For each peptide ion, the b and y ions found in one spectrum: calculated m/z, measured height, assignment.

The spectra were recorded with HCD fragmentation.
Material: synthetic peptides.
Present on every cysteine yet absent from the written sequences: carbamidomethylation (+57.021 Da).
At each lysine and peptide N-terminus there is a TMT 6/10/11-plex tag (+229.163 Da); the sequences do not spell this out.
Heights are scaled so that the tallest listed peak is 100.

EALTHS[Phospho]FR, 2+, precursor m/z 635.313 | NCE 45
175.119: 100 [y(1)], 322.187: 31 [y(2)], 359.213: 69 [b(1)], 430.250: 53 [b(2)], 543.334: 47 [b(3)], 644.382: 41 [b(4)],
781.441: 3 [b(5)]

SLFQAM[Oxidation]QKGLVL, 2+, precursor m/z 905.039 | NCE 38
231.170: 15 [y(2)], 317.202: 100 [b(1)], 401.276: 6 [y(4)], 430.286: 93 [b(2)], 577.355: 72 [b(3)], 704.905: 12 [b(8)++],
705.413: 81 [b(4)], 733.416: 22 [b(9)++], 776.450: 67 [b(5)], 789.958: 30 [b(10)++], 839.492: 14 [b(11)++], 886.592: 20 [y(6)],
923.486: 5 [b(6)], 1033.628: 3 [y(7)], 1051.544: 2 [b(7)], 1104.665: 3 [y(8)], 1232.723: 3 [y(9)], 1379.792: 2 [y(10)]

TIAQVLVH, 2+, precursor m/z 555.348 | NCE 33
156.077: 100 [y(1)], 255.145: 27 [y(2)], 331.218: 2 [b(1)], 368.229: 5 [y(3)], 444.302: 4 [b(2)], 467.298: 1 [y(4)],
515.339: 7 [b(3)], 643.398: 32 [b(4)], 742.466: 47 [b(5)], 855.550: 49 [b(6)], 954.619: 29 [b(7)]

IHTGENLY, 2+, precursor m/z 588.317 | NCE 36
182.081: 14 [y(1)], 295.165: 4 [y(2)], 319.695: 18 [b(4)++], 343.254: 26 [b(1)], 384.216: 57 [b(5)++], 441.238: 100 [b(6)++],
480.313: 60 [b(2)], 497.780: 10 [b(7)++], 581.361: 16 [b(3)], 638.382: 12 [b(4)], 767.425: 29 [b(5)], 881.468: 35 [b(6)]

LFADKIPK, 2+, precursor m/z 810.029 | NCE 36
343.254: 27 [b(1)], 376.276: 8 [y(1)], 472.339: 51 [y(4)++], 473.328: 100 [y(2)], 490.323: 18 [b(2)], 517.326: 12 [b(5)++],
529.852: 4 [y(5)++], 561.360: 8 [b(3)], 565.371: 4 [y(6)++], 573.868: 15 [b(6)++], 586.413: 11 [y(3)], 622.394: 2 [b(7)++],
638.905: 12 [y(7)++], 676.387: 43 [b(4)], 943.670: 27 [y(4)], 1033.645: 39 [b(5)], 1058.697: 9 [y(5)], 1129.734: 11 [y(6)],
1146.729: 42 [b(6)], 1243.781: 1 [b(7)], 1276.803: 16 [y(7)]

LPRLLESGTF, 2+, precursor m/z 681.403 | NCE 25
166.086: 19 [y(1)], 267.134: 17 [y(2)], 324.155: 5 [y(3)], 343.254: 100 [b(1)], 411.792: 11 [b(5)++], 476.313: 80 [b(6)++],
519.829: 14 [b(7)++], 540.230: 6 [y(5)], 548.340: 13 [b(8)++], 596.408: 5 [b(3)], 598.864: 79 [b(9)++], 766.398: 3 [y(7)],
822.576: 6 [b(5)], 951.619: 6 [b(6)], 1019.552: 86 [y(9)], 1038.651: 5 [b(7)], 1196.720: 7 [b(9)]

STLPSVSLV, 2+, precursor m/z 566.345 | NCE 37
118.086: 2 [y(1)], 231.170: 11 [y(2)], 317.202: 3 [b(1)], 318.202: 1 [y(3)], 418.250: 18 [b(2)], 531.334: 100 [b(3)],
628.387: 2 [b(4)], 715.419: 41 [b(5)], 814.487: 14 [b(6)], 815.487: 4 [y(8)], 901.519: 20 [b(7)]

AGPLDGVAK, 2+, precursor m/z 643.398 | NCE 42
301.207: 100 [b(1)], 302.205: 10 [y(4)++], 358.229: 68 [b(2)], 376.276: 90 [y(1)], 447.313: 90 [y(2)], 455.282: 7 [b(3)],
546.381: 9 [y(3)], 568.366: 15 [b(4)], 603.403: 93 [y(4)], 683.393: 80 [b(5)], 718.430: 23 [y(5)], 740.414: 24 [b(6)],
831.514: 5 [y(6)], 839.482: 14 [b(7)], 910.520: 8 [b(8)], 928.567: 14 [y(7)], 985.588: 16 [y(8)]